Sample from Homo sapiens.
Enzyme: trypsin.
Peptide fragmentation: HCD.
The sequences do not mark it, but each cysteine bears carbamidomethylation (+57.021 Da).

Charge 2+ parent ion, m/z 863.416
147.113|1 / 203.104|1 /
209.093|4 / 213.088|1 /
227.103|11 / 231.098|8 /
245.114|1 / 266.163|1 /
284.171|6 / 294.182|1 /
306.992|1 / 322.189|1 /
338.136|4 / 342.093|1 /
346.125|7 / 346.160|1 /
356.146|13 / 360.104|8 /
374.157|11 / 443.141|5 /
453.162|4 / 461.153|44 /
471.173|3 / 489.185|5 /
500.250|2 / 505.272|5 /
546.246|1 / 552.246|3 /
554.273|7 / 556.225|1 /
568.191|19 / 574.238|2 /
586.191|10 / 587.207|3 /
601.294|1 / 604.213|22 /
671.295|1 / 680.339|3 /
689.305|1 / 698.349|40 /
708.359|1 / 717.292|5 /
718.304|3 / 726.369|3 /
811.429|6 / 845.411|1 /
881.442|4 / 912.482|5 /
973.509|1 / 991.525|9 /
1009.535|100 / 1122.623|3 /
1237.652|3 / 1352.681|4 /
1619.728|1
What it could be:
#1 (+42.01)-TTEDDIPTLPTSEHK (confidence 99%)
Formula: C73H116N18O30
Calculated monoisotopic mass: 1724.8105 Da
Matched intensity: 83%
Precursor neutral mass: 1724.817 Da
Residues whose order the peaks leave open: T1-T2, S12-E13
Peak annotations: {"y1": 147.113, "internal TE-CO": 203.104, "internal TE-H2O": 213.088, "b2-H2O": 227.103, "internal TE": 231.098, "b2": 245.114, "y2-H2O": 266.163, "y2": 284.171, "internal EDD-H2O": 342.093, "internal TED": 346.125, "a3": 346.160, "b3-H2O": 356.146, "internal EDD": 360.104, "b3": 374.157, "internal TEDD": 461.153, "b4-H2O": 471.173, "b4": 489.185, "y4": 500.250, "y9++": 505.272, "internal PTSEH": 552.246, "b5-H2O": 586.191, "y5": 601.294, "b5": 604.213, "y6-H2O": 680.339, "a6": 689.305, "y6": 698.349, "b6": 717.292, "y7": 811.429, "y8": 912.482, "y9-H2O": 991.525, "y9": 1009.535, "y10": 1122.623, "y11": 1237.652, "y12": 1352.681}